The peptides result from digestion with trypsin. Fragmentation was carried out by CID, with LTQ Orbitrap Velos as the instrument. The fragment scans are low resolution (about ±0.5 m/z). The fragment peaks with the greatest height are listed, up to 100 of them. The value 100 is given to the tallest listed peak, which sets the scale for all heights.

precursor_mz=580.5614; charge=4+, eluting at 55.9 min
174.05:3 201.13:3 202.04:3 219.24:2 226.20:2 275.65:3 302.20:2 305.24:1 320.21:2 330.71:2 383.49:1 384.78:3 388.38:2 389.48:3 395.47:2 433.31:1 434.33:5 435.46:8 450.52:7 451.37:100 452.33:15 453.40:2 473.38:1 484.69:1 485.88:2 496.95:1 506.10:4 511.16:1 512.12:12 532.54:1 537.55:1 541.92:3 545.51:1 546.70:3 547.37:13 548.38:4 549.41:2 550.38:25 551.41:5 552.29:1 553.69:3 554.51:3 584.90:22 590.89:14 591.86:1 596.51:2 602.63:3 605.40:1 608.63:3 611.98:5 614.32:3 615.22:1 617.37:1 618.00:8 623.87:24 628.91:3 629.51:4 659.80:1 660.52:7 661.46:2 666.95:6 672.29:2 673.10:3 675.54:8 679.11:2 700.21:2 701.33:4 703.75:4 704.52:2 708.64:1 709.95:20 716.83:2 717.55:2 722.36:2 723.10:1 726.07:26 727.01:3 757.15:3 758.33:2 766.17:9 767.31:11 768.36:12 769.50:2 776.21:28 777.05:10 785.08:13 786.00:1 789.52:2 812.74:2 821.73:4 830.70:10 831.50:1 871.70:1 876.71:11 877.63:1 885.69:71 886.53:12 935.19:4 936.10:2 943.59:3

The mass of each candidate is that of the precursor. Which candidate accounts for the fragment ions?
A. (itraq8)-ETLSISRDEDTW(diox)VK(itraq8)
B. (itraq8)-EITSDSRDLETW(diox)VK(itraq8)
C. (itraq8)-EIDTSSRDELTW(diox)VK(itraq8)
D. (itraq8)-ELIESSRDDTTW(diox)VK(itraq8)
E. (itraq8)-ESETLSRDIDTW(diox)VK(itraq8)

The answer is (itraq8)-ELIESSRDDTTW(diox)VK(itraq8), option D.

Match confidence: probable, 90%
Peak identities:
451.37 y1
452.33 y1 isotope
547.37 b2
548.38 b2 isotope
550.38 y2
551.41 y2 isotope
618.00 b8++
660.52 b3
661.46 b3 isotope
675.54 b9++
726.07 b10++
766.17 y10++
768.36 y3
769.50 y3 isotope
776.21 b11++
789.52 b4
830.70 y11++
876.71 b5 or b12-H2O++
885.69 b12++
943.59 y13++